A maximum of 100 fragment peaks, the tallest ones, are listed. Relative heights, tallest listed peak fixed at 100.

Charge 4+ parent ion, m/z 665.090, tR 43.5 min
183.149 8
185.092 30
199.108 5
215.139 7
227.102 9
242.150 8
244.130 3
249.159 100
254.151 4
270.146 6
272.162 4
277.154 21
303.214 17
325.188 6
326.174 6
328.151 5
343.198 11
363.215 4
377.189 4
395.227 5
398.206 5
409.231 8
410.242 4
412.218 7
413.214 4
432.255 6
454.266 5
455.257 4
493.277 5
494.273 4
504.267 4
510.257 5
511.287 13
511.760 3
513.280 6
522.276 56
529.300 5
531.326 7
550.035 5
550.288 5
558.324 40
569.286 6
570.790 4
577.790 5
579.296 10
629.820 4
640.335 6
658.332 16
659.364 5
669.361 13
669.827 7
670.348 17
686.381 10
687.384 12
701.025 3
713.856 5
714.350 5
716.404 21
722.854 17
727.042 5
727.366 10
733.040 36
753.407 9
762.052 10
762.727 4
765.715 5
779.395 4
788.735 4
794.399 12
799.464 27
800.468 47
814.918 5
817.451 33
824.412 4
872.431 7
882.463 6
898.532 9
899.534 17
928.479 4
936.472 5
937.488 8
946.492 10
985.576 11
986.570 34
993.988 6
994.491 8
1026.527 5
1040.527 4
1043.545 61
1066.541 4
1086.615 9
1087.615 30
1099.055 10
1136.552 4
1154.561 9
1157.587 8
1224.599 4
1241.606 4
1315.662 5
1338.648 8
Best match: YLPSPIDKDAIEGTNPETGQVEKR (confidence 99%)
PTMs: none; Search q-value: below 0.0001; Observed mass: 2656.331 Da; Order taken from the database: Y1-L2, P5-I6, G19-Q20, K23-R24
Annotated peaks: 303.214 = y2, 432.255 = y3, 531.326 = y4, 716.404 = y6, 817.451 = y7, 409.231 = y7++, 946.492 = y8, 1043.545 = y9, 522.276 = y9++, 1157.587 = y10, 579.296 = y10++, 629.820 = y11++, 1315.662 = y12, 658.332 = y12++, 722.854 = y13++, 779.395 = y14++, 814.918 = y15++, 872.431 = y16++, 936.472 = y17++, 993.988 = y18++, 1099.055 = y20++, 733.040 = y20+++, 762.052 = y21+++, 794.399 = y22+++, 277.154 = b2, 928.479 = y8-H2O, 1026.527 = y9-NH3, 570.790 = y10-NH3++, 1241.606 = y11-NH3, 249.159 = a2, 185.092 = internal PS, 199.108 = internal PE-CO, 227.102 = internal PE, 244.130 = internal DK, 328.151 = internal PET, 395.227 = internal LPSP, 454.266 = internal PIDK, 510.257 = internal PSPID, 994.491 = y18++ 13C
Probable second peptide in the scan: AGITSVIQPGGSIK, 2+, precursor 664.38. Ions: 242.150 = b3, 343.198 = b4, 529.300 = b6, 558.324 = y6, 686.381 = y7, 799.464 = y8, 898.532 = y9, 1086.615 = y11

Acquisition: The sample was taken from Maribacter sp. MAR_2009_72. Sample conditions: strain: MAR_2009_72 (DSM 29384); material: cells; medium: HaHa_100V with 0.3 g/L casamino acids; treatment: galactose; dose: 2 g/L; time: harvest at OD600 0.25. The protein sample was treated with trypsin for digestion. How were the spectra acquired? On Q Exactive HF, using HCD.